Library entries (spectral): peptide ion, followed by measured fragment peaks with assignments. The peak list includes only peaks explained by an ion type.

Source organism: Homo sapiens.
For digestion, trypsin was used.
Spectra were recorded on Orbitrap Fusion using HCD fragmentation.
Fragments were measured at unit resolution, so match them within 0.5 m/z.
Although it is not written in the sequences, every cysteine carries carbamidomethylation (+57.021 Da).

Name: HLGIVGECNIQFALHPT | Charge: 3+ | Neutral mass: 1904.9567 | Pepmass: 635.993
110.18(15) = imm(H),
217.15(32) = y2,
223.28(20) = a2,
251.21(38) = b2,
308.23(22) = b3,
336.21(17) = y3-H2O,
354.13(55) = y3,
421.35(50) = b4,
520.40(73) = b5,
521.33(18) = b5 isotope,
538.35(21) = y5,
547.52(22) = b10++,
577.45(29) = b6,
685.47(49) = y6,
686.45(25) = y6 isotope,
706.48(63) = b7,
813.44(51) = y7,
814.46(19) = y7 isotope,
845.50(36) = b15++,
866.51(42) = b8,
867.48(24) = b8 isotope,
980.51(100) = b9,
981.49(49) = b9 isotope
END
Certainty: 0.99

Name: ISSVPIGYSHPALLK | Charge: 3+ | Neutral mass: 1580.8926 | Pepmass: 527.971
129.22(23) = y1-H2O,
136.11(26) = imm(Y),
147.21(22) = y1,
173.25(28) = a2,
183.21(62) = b2-H2O,
201.22(23) = b2,
260.26(9) = y2,
270.20(33) = b3-H2O,
493.54(21) = y9++,
541.41(32) = y5,
542.41(11) = y5 isotope,
550.08(24) = y10++,
579.42(20) = b6-H2O,
598.38(58) = y11++,
678.45(41) = y6,
765.48(16) = y7,
928.59(12) = y8,
985.57(100) = y9,
986.57(61) = y9 isotope,
1098.75(20) = y10,
1099.63(13) = y10 isotope,
1195.68(30) = y11,
1196.69(24) = y11 isotope
END
Certainty: 0.99

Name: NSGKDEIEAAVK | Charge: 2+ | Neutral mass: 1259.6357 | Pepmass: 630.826
129.17(63) = y1-H2O,
147.14(46) = y1,
174.16(19) = a2,
202.14(20) = b2,
246.23(33) = y2,
317.37(19) = y3,
370.29(12) = y4-H2O or b4-NH3,
388.28(26) = y4,
502.07(32) = y9++ or b5,
517.41(18) = y5,
530.40(39) = y10++,
574.12(69) = y11++,
622.15(61) = precursor-H2O++,
744.41(15) = b7,
759.43(27) = y7,
873.52(17) = b8,
874.54(100) = y8,
875.54(39) = y8 isotope,
944.46(19) = b9,
945.46(11) = b9 isotope,
998.55(11) = b10-NH3,
1002.57(14) = y9,
1003.67(9) = y9 isotope,
1015.46(34) = b10,
1016.48(18) = b10 isotope,
1059.66(30) = y10,
1060.65(19) = y10 isotope,
1096.65(10) = b11-H2O,
1114.57(9) = b11
END
Certainty: 0.99

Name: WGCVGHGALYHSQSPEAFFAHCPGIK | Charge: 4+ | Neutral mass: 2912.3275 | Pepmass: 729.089
120.20(95) = imm(F),
147.21(39) = y1,
159.06(66) = imm(W),
244.25(54) = b2,
404.25(36) = b3,
414.28(100) = y4,
574.42(66) = y5,
575.41(31) = y5 isotope,
605.27(31) = y16+++,
663.41(40) = b12++,
711.45(60) = y6,
712.42(28) = y6 isotope,
721.13(30) = y19+++,
724.87(51) = precursor-H2O++++,
771.00(46) = b14++,
782.47(54) = y7,
783.47(29) = y7 isotope,
910.13(42) = y25+++,
919.75(86) = b17++,
929.40(58) = y8,
979.59(29) = y17-H2O++,
1076.60(30) = y9,
1373.68(38) = y12
END
Certainty: 0.99